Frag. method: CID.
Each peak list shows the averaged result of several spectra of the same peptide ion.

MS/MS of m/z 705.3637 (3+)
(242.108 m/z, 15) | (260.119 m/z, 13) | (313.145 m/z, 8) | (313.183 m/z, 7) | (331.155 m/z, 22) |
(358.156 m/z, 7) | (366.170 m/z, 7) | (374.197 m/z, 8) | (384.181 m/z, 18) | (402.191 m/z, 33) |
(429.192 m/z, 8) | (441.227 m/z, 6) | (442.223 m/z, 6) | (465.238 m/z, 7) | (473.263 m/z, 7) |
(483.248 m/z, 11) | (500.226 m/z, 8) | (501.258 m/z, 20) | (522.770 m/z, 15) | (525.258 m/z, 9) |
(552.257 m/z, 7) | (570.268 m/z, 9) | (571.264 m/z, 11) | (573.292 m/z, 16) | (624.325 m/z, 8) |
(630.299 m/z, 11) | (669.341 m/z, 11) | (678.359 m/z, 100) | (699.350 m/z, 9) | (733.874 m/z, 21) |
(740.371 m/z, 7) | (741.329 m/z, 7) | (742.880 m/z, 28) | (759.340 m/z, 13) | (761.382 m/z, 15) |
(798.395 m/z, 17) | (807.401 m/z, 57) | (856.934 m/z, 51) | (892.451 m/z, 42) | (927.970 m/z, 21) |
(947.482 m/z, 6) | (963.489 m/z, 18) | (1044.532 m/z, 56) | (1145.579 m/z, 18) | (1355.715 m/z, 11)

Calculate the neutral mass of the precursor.
In daltons, 2113.069, from (m/z − 1.00728) × 3.

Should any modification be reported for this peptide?
No modifications to list.

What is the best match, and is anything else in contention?
STAAAVEEPITPSVHVNYTK (99%)

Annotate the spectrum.
242.108 is b3-H2O, 260.119 is b3, 313.145 is b4-H2O, 313.183 is internal AAAV, 331.155 is b4, 358.156 is internal VEE, 374.197 is a5, 384.181 is b5-H2O, 402.191 is b5, 429.192 is internal AVEE, 441.227 is internal EPIT, 465.238 is y8-H2O^2+, 473.263 is a6, 483.248 is b6-H2O, 501.258 is b6, 522.770 is y9^2+, 525.258 is y4, 573.292 is y10^2+, 624.325 is y5, 630.299 is b7, 678.359 is y12^2+, 699.350 is parent-H2O^3+, 733.874 is y13-H2O^2+, 741.329 is b8-H2O, 742.880 is y13^2+, 759.340 is b8, 761.382 is y6, 798.395 is y14-H2O^2+, 807.401 is y14^2+, 856.934 is y15^2+, 892.451 is y16^2+, 927.970 is y17^2+, 947.482 is y8, 963.489 is y18^2+, 1044.532 is y9, 1145.579 is y10, 1355.715 is y12

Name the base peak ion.
Ion y12^2+ is the peak at m/z 678.359: the last 12 residues (PITPSVHVNYTK), charge 2+.

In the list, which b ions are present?
b3, b4, b5, b6, b7 and b8.

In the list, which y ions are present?
y4, y5, y6, y8, y9, y10, y12, y13, y14, y15, y16, y17 and y18.